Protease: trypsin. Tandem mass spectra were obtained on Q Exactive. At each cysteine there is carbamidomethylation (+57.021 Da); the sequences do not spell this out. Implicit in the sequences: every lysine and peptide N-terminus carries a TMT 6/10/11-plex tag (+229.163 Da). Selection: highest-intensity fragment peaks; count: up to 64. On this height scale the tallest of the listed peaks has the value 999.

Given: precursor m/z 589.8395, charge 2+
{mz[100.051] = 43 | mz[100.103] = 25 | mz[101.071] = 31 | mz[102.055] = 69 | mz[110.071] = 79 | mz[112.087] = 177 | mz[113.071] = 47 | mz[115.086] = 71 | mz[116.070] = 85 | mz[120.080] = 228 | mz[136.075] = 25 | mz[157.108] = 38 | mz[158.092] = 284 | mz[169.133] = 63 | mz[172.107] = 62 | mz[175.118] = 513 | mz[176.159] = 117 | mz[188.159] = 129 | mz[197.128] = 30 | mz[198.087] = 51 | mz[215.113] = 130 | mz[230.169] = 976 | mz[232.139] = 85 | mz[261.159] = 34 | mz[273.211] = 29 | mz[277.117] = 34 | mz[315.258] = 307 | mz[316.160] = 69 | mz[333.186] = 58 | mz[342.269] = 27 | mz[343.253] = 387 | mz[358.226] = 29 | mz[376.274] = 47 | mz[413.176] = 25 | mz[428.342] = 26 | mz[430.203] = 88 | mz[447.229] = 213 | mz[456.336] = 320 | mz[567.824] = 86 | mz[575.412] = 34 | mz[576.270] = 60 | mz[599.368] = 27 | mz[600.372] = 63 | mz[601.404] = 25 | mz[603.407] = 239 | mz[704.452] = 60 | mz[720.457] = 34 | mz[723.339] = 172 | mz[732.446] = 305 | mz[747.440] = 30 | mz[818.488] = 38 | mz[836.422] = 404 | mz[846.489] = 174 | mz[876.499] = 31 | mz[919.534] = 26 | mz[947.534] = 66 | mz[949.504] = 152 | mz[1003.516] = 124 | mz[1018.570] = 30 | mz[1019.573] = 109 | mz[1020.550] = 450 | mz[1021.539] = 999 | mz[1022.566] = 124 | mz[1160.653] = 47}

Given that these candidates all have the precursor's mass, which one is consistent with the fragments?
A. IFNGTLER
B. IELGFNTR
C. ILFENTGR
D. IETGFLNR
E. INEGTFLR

C, which is ILFENTGR. Matched b and y ions per candidate: 3 for A, 3 for B, 13 for C, 3 for D and 3 for E.

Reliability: confident, 99%
Marked peaks:
m/z 175.118: y1
m/z 232.139: y2
m/z 333.186: y3
m/z 447.229: y4
m/z 576.270: y5
m/z 723.339: y6
m/z 836.422: y7
m/z 343.253: b1
m/z 456.336: b2
m/z 603.407: b3
m/z 732.446: b4
m/z 846.489: b5
m/z 947.534: b6
m/z 157.108: y1-H2O
m/z 158.092: y1-NH3
m/z 215.113: y2-NH3
m/z 316.160: y3-NH3
m/z 430.203: y4-NH3
m/z 315.258: a1
m/z 428.342: a2
m/z 575.412: a3
m/z 704.452: a4
m/z 818.488: a5
m/z 261.159: internal LF
m/z 277.117: internal FE
m/z 102.055: imm. E
m/z 112.087: imm. R-NH3
m/z 120.080: imm. F
m/z 230.169: cleaved tag